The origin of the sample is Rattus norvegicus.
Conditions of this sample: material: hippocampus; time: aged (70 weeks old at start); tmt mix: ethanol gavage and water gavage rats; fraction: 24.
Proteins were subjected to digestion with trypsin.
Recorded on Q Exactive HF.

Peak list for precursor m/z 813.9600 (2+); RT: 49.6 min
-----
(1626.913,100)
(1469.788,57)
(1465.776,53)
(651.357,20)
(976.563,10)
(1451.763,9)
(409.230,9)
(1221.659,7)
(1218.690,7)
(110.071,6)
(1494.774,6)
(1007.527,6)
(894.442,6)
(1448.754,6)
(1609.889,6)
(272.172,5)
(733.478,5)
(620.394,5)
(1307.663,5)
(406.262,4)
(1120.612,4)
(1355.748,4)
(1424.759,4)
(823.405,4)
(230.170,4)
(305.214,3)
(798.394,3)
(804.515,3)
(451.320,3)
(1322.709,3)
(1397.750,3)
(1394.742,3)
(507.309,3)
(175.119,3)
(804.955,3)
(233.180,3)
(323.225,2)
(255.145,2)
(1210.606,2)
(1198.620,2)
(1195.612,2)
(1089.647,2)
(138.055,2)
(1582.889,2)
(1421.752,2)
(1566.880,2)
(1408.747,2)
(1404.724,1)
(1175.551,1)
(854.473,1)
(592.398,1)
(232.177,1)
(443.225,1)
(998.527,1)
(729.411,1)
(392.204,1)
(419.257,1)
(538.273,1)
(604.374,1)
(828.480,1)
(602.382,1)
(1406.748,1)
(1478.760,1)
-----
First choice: [TMTpro]-TTLLAGDIEHPR
ID confidence: very high
Modifications: a TMTpro tag on the N-terminus
Calculated mass: 1625.9062 Da
Intensity explained: 53%
Bonds covered: 10 of 11
Protein: Prolow-density lipoprotein receptor-related protein 1 (Lrp1, G3V928)
Protein positions: 1380-1391
Identified fragments:
- immonium H, 110.071
- y1, 175.119
- y2-NH3, 255.145
- y2, 272.172
- tag ion, 305.214
- y3-NH3, 392.204
- b1, 406.262
- y3, 409.230
- b2, 507.309
- y4, 538.273
- a3, 592.398
- b3-H2O, 602.382
- b3, 620.394
- y5, 651.357
- b4, 733.478
- b5, 804.515
- precursor-H2O++, 804.955
- y7, 823.405
- y8, 894.442
- b7, 976.563
- y9, 1007.527
- b8, 1089.647
- y10, 1120.612
- b9, 1218.690
- y11, 1221.659
- b10, 1355.748
- precursor, 1626.913